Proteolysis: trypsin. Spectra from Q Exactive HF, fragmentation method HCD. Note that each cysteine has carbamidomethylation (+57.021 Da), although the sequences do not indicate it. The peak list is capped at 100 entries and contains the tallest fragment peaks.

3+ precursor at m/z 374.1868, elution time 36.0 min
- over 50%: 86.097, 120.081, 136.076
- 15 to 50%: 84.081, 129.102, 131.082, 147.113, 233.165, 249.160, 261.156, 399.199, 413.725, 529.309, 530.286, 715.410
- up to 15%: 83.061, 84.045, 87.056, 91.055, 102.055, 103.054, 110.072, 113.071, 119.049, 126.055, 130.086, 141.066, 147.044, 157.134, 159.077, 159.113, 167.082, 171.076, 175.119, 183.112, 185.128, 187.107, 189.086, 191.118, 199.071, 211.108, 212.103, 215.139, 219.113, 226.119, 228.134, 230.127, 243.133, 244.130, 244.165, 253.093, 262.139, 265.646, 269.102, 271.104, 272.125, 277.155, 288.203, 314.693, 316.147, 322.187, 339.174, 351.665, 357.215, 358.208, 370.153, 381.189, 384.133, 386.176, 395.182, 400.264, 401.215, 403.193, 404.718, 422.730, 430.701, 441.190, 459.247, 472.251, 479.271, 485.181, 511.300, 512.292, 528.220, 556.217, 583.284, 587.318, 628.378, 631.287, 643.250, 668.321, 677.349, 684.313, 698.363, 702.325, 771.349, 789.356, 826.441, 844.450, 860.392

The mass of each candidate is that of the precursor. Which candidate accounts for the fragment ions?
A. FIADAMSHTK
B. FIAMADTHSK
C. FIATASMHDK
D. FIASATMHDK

Answer: D

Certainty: 0.99
Annotated peaks: 120.081 (Imm-F), 86.097 (Imm-L/I), 233.165 (a_2), 131.082 (AS-CO internal), 147.113 (y_1), 129.102 (y_1-H2O), 261.156 (b_2), 84.081 (Imm-K-NH3), 399.199 (y_3), 631.287 (y_5), 159.077 (AS internal), 702.325 (y_6), 110.072 (Imm-H), 789.356 (y_7), 253.093 (HD internal), 130.086 (y_1-NH3), 262.139 (y_2), 395.182 (y_7++), 157.134 (IA-CO internal), 244.130 (y_2-H2O), 386.176 (y_7-H2O++), 316.147 (y_5++), 185.128 (IA internal), 351.665 (y_6++), 141.066 (AS-H2O internal), 860.392 (y_8), 381.189 (y_3-H2O), 370.153 (TMH internal), 684.313 (y_6-H2O), 401.215 (b_4-H2O), 472.251 (b_5-H2O), 384.133 (MHD internal), 485.181 (TMHD internal), 441.190 (ATMH internal), 430.701 (y_8++), 771.349 (y_7-H2O)